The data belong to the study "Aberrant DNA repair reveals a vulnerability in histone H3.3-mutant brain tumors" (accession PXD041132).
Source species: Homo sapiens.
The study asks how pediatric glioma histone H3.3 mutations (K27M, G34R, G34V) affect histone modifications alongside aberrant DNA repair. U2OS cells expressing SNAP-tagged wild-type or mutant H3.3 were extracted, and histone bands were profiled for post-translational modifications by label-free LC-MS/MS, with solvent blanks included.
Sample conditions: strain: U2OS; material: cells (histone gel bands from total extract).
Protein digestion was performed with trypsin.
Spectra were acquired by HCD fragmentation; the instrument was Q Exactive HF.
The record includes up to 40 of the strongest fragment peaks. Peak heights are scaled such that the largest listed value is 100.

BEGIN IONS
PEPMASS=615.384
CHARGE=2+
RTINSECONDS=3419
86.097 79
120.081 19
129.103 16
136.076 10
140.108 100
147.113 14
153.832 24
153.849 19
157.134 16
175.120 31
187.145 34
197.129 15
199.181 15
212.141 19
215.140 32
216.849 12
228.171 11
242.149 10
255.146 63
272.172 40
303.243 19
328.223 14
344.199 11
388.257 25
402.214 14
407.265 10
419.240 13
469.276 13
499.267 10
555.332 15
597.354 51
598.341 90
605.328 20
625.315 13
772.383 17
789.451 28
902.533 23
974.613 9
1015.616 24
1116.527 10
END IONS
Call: K(prop)ANK(prop)VGIFIK
Probability: 0.25
Neutral mass: 1228.753 Da
Fragment annotation: 86.097 = imm L/I | 120.081 = imm F | 129.103 = y1-H2O | 147.113 = y1 | 157.134 = a1 | 228.171 = a2 | 407.265 = y3 | 974.613 = y8